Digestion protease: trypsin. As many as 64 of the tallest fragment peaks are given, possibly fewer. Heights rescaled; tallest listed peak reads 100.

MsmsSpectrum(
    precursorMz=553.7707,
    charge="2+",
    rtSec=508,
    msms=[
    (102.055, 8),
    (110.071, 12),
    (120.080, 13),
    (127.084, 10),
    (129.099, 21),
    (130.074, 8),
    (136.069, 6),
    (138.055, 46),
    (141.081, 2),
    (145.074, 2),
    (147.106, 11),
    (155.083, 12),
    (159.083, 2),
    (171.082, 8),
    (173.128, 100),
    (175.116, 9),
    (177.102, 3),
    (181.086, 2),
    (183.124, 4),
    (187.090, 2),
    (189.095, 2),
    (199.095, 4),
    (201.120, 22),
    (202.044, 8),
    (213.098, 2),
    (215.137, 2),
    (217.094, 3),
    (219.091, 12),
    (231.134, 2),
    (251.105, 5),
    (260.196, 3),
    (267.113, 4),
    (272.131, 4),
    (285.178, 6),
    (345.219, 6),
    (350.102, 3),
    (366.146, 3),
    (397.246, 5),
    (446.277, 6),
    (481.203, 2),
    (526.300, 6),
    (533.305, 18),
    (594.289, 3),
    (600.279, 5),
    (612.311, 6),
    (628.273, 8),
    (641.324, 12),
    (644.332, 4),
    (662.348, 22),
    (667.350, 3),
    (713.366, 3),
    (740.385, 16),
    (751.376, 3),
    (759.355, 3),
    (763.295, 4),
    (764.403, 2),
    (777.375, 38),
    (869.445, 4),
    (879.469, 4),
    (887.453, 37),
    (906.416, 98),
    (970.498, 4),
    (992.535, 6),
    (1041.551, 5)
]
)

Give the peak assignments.
Imm-E 102.055; a2 173.128; y1 175.116; b2 201.120; y3 345.219; y4 446.277; y5 533.305; y6-H2O 644.332; y6 662.348; y7-H2O 759.355; y7 777.375; y8 906.416

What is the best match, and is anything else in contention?
#1 SIEDESTGLR, 99%

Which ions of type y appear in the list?
y1, y3, y4, y5, y6, y7 and y8.